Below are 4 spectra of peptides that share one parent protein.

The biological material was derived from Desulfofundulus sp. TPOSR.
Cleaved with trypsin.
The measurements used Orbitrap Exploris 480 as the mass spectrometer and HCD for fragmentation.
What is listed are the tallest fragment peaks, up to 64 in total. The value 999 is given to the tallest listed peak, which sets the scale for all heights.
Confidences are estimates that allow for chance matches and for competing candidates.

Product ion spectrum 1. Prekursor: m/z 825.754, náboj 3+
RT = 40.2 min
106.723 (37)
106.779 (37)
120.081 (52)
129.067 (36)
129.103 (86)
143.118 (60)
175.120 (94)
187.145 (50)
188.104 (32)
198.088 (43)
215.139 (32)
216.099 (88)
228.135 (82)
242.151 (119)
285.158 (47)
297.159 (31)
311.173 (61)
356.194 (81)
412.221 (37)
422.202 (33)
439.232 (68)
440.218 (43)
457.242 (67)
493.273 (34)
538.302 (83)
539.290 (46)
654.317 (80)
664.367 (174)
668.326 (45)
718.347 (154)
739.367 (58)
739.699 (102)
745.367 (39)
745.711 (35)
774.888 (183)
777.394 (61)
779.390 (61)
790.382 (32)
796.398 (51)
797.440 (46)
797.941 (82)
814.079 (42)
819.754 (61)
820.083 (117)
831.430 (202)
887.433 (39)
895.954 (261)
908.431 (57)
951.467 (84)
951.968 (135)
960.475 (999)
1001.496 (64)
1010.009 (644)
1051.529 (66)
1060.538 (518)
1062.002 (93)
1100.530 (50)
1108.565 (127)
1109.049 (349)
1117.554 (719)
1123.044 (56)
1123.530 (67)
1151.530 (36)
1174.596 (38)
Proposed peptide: AGINTVEELIQRNEEDMMKVR, confident
Peak annotations: 960.475 = y15++, 1117.554 = y18++, 1010.009 = y16++, 1060.538 = y17++, 1109.049 = y18-NH3++, 895.954 = y14++, 831.430 = y13++, 774.888 = y12++, 664.367 = y5, 718.347 = y11++, 951.968 = y15-NH3++, 242.151 = b3, 820.083 = precursor-NH3+++, 175.120 = y1, 216.099 = internal NT, 951.467 = y15-H2O++, 538.302 = b6-H2O, 228.135 = internal IN, 356.194 = b4, 654.317 = y10++, 439.232 = b5-H2O, 457.242 = b5, 1051.529 = y17-H2O++, 1001.496 = y16-NH3++, 819.754 = precursor-H2O+++, 779.390 = y6, 908.431 = y7, 285.158 = internal GIN, 539.290 = b6-NH3, 668.326 = b7-NH3, 440.218 = b5-NH3, 198.088 = internal NT-H2O, 887.433 = y14-NH3++, 745.367 = y18+++, 129.067 = b2, 1151.530 = y9, 188.104 = internal NT-CO

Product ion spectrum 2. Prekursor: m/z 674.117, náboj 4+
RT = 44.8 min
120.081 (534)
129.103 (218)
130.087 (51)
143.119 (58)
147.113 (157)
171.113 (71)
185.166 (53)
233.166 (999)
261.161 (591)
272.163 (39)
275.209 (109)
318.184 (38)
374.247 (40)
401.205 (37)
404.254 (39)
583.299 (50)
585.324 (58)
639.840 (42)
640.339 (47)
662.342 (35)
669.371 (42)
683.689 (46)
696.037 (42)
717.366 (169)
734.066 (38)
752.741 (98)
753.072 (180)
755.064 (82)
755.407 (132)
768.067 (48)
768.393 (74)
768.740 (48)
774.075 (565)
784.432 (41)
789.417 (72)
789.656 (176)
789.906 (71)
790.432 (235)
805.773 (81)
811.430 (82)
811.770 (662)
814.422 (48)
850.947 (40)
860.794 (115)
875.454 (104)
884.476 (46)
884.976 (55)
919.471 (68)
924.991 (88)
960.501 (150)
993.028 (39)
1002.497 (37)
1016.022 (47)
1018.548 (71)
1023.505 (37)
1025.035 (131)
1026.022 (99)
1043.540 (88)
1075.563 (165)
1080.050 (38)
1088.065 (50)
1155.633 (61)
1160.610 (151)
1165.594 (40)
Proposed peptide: LFIGLTEAVKDVEIM[Oxidation]VEKEEEKK, confident
Peak annotations: 233.166 = a2, 811.770 = y21+++, 261.161 = b2, 774.075 = y20+++, 120.081 = immonium F, 790.432 = y6, 129.103 = y1-H2O, 717.366 = y18+++, 1075.563 = y18++, 147.113 = y1, 1160.610 = y20++, 960.501 = y16++, 1025.035 = y17++, 860.794 = y22+++, 275.209 = y2, 875.454 = y14++, 924.991 = y15++, 755.064 = y19+++, 1018.548 = y8, 171.113 = internal IG, 919.471 = y7, 143.119 = internal IG-CO, 130.087 = y1-NH3, 583.299 = y9++, 640.339 = y10++ isotope, 1016.022 = y17-H2O++, 683.689 = y17+++, 639.840 = y10++, 374.247 = b3, 1165.594 = y9, 993.028 = y17-CH4SO++, 404.254 = y3, 272.163 = internal GLT, 318.184 = internal FIG, 401.205 = internal GLTE, 662.342 = y5

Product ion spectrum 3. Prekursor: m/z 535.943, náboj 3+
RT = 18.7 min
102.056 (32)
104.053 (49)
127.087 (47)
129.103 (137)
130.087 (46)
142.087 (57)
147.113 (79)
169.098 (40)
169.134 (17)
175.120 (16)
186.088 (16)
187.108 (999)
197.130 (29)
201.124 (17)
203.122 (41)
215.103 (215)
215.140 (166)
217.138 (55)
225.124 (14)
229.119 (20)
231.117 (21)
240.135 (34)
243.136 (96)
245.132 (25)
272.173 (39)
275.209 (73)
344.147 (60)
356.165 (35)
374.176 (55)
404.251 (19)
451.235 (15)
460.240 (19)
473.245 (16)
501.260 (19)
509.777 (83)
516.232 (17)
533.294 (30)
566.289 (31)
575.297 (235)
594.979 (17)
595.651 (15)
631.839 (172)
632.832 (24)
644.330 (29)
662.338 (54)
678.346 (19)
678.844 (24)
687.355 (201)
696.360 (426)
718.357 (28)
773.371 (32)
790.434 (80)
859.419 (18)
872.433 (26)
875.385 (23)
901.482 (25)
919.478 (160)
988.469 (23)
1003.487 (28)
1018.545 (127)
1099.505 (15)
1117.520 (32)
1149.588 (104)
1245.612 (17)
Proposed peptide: DVEIMVEKEEEKK, confident
Peak annotations: 187.108 = a2, 696.360 = y11++, 575.297 = y9++, 215.103 = b2, 687.355 = y11-H2O++, 631.839 = y10++, 215.140 = internal EI-CO, 919.478 = y7, 129.103 = y1-H2O, 1018.545 = y8, 1149.588 = y9, 243.136 = internal EI, 509.777 = y8++, 790.434 = y6, 147.113 = y1, 275.209 = y2, 344.147 = b3, 217.138 = internal IM-CO, 374.176 = internal EIM, 662.338 = y5, 104.053 = immonium M, 130.087 = y1-NH3, 203.122 = internal MV-CO, 356.165 = internal EIM-H2O, 102.056 = immonium E, 566.289 = y9-H2O++, 533.294 = y4, 644.330 = y5-H2O, 245.132 = internal IM, 231.117 = internal MV, 229.119 = internal VE, 501.260 = y8-NH3++, 460.240 = y7++, 404.251 = y3, 516.232 = internal EKEE, 201.124 = internal VE-CO, 473.245 = internal VEIM, 451.235 = y7-H2O++, 225.124 = internal EI-H2O

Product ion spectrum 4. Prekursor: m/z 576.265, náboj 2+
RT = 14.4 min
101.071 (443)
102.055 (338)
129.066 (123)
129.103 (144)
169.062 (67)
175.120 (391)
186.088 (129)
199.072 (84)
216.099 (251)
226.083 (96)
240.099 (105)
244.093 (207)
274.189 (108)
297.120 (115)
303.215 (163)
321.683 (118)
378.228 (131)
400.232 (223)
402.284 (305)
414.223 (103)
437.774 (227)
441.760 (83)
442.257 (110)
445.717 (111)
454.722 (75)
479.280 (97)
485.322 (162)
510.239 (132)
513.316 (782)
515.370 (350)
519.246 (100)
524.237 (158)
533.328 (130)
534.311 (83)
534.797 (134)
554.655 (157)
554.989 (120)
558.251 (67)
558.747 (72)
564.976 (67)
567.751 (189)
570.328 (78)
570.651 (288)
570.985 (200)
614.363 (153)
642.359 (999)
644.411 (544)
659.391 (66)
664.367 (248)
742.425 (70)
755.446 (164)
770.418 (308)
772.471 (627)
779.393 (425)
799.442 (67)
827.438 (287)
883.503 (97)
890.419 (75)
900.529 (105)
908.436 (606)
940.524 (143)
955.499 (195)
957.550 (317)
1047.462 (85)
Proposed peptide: NEEDMMKVR, confident
Peak annotations: 908.436 = y7, 779.393 = y6, 175.120 = y1, 102.055 = immonium E, 402.284 = y3, 216.099 = a2, 664.367 = y5, 244.093 = b2, 567.751 = precursor-NH3++, 510.239 = y8-H2O++, 533.328 = y4, 445.717 = y7-H2O++, 274.189 = y2, 519.246 = y8++, 226.083 = b2-H2O, 890.419 = y7-H2O, 454.722 = y7++
Looks chimeric with: RVSGLEQGQQELVKR (3+), giving 303.215 = y2, 400.232 = b4, 513.316 = b5, 515.370 = y4, 642.359 = b6, 644.411 = y5, 770.418 = b7, 772.471 = y6, 827.438 = b8, 900.529 = y7, 955.499 = b9, 957.550 = y8

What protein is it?
DNA-directed RNA polymerase subunit alpha (rpoA, A0A1M6GAI9, Desulfofundulus thermosubterraneus).

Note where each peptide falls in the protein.
LFIGLTEAVKDVEIMVEKEEEKK (223-245), DVEIMVEKEEEKK (233-245), AGINTVEELIQRNEEDMMKVR (269-289), NEEDMMKVR (281-289).

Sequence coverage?
44 of 315 residues, which is 14%.